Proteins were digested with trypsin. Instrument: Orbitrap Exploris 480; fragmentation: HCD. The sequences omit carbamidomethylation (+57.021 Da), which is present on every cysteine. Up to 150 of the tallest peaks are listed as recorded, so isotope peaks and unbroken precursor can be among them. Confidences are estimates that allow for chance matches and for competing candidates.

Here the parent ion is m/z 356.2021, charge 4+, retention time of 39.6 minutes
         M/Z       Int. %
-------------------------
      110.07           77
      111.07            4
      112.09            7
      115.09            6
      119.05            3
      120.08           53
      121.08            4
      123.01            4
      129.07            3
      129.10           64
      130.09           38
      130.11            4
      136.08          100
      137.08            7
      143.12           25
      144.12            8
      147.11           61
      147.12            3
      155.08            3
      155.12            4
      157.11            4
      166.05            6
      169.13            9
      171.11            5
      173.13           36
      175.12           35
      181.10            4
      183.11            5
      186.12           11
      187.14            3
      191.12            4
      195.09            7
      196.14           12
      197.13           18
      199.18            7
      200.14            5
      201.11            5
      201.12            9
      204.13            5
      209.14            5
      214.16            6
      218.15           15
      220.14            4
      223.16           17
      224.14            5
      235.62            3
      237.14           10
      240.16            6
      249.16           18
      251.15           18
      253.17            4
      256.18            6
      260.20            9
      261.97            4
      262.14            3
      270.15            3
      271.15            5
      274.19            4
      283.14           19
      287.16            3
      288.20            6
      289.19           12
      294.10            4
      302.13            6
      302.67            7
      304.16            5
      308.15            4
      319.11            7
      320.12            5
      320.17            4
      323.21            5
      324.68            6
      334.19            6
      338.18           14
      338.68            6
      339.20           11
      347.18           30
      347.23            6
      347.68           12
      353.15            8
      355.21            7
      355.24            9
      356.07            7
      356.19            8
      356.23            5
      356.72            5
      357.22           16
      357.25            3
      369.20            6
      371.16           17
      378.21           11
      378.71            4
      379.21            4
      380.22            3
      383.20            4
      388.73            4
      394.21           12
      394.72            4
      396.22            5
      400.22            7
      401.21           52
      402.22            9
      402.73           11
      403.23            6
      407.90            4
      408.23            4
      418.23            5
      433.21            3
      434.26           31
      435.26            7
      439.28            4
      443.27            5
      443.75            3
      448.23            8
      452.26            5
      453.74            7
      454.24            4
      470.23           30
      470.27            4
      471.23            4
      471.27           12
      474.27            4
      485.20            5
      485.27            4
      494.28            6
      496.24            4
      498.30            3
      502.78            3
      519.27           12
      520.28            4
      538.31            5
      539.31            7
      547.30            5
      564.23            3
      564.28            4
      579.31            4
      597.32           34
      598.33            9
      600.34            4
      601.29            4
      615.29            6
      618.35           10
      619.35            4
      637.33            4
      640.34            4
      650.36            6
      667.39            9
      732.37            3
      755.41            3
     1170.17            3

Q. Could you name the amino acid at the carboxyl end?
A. K, lysine.

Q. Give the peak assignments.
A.
147.11 → y1 +K
218.15 → y2 +A
289.19 → y3 +A
418.23 → y4 +E
618.35 → y6 +VT
755.41 → y7 +H
378.21 → y7^2
407.90 → y11^3
201.12 → b2 +SI
471.27 → b4 +RN
667.39 → b6 +PV
402.73 → b7^2 +H
452.26 → b8^2 +V
502.78 → b9^2 +T
129.10 → y1-H2O
130.09 → y1-NH3
200.14 → y2-H2O
400.22 → y4-H2O
600.34 → y6-H2O
369.20 → y7-H2O^2
183.11 → b2-H2O
650.36 → b6-NH3
394.21 → b7-NH3^2
443.75 → b8-NH3^2
494.28 → b9-NH3^2
173.13 → a2
443.27 → a4
302.13 → internal TEA
320.17 → internal HVT-H2O
334.19 → internal PVH
338.18 → internal HVT
448.23 → internal NPVH
110.07 → imm(H)
112.09 → imm(R-NH3)
111.07 → imm(H) isotope
130.11 → y1-H2O isotope
378.71 → y7^2 isotope
394.72 → b7-NH3^2 isotope
403.23 → b7^2 isotope
408.23 → y11^3 isotope
619.35 → y6 isotope

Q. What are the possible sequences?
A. SIRNPVHVTEAAK
Assignment confidence: 99%

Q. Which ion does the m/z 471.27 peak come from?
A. The signal at m/z 471.27 is annotated b4: the first 4 residues (SIRN), charge 1+.

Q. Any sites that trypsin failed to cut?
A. The chain stayed uncut after R3, which makes 1.

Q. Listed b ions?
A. b2, b4, b6, b7, b8 and b9.